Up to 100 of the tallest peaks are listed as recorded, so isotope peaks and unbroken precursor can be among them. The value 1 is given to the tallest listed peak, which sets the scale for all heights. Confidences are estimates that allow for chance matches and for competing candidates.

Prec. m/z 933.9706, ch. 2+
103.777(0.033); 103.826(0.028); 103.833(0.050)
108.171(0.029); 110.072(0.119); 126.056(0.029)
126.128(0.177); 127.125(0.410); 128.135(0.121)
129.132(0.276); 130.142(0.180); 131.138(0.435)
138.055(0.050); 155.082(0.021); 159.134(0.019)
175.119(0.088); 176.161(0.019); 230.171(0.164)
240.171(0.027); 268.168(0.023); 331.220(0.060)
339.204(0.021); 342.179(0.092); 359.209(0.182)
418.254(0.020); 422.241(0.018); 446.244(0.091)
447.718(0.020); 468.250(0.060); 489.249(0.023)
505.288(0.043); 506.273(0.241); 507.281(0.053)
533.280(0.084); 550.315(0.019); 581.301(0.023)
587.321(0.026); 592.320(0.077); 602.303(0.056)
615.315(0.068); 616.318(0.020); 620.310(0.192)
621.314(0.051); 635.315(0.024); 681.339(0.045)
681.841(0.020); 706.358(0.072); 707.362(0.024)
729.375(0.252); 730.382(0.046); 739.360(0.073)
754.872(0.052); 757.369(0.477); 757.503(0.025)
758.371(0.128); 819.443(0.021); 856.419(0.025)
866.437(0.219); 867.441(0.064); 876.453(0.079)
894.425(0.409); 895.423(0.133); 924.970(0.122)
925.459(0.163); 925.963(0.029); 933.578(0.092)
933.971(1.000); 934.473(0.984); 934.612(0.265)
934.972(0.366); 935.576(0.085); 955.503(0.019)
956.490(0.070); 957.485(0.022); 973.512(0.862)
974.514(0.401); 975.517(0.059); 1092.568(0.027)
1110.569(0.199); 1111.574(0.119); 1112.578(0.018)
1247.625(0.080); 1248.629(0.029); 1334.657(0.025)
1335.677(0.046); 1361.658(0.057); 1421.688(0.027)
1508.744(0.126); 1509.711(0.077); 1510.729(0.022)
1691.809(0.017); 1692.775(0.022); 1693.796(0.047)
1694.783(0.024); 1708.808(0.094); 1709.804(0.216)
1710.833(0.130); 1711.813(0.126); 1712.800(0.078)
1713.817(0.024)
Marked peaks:
175.119 y1
506.273 y4
635.315 y5
706.358 y6
819.443 y7
876.453 y8
973.512 y9
1110.569 y10
1247.625 y11
1334.657 y12
1421.688 y13
359.209 b1
446.244 b2
533.280 b3
620.310 b4
757.369 b5
894.425 b6
581.301 b9²⁺
1361.658 b11
681.339 b11²⁺
1508.744 b12
754.872 b12²⁺
342.179 y3-NH3
489.249 y4-NH3
955.503 y9-H2O
956.490 y9-NH3
1092.568 y10-H2O
615.315 y11-H2O²⁺
602.303 b4-H2O
739.360 b5-H2O
331.220 a1
418.254 a2
505.288 a3
729.375 a5
866.437 a6
924.970 parent-H2O²⁺
925.459 parent-NH3²⁺
933.971 parent²⁺
155.082 internal PG
268.168 internal PGI
339.204 internal PGIA
468.250 internal PGIAE
110.072 imm H
230.171 tag ion
126.128 reporter ion
127.125 reporter ion
128.135 reporter ion
129.132 reporter ion
130.142 reporter ion
131.138 reporter ion
507.281 y4 M+1
621.314 b4 M+1
681.841 b11²⁺ M+1
707.362 y6 M+1
730.382 a5 M+1
758.371 b5 M+1
867.441 a6 M+1
895.423 b6 M+1
925.963 parent-NH3²⁺ M+1
934.473 parent²⁺ M+1
934.972 parent²⁺ M+2
974.514 y9 M+1
975.517 y9 M+2
1111.574 y10 M+1
1112.578 y10 M+2
1248.629 y11 M+1
Proposed peptide: [+229.1629]-ESSSHHPGIAEFPSR - 99%
Intensity explained: 84% | Bond coverage: 13 of 14 | Neutral mass: 1865.927 Da | Residues whose order the peaks leave open: P13-S14

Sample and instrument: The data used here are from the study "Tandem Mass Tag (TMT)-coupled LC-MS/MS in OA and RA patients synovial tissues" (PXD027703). Sample organism: Homo sapiens. The sample: run type: fraction series; material: synovial tissue; mixed groups: rheumatoid arthritis pools and osteoarthritis pools; extract: high pH reversed-phase peptide fraction. Enzyme used for proteolysis: trypsin. Data were collected with HCD fragmentation on Q Exactive.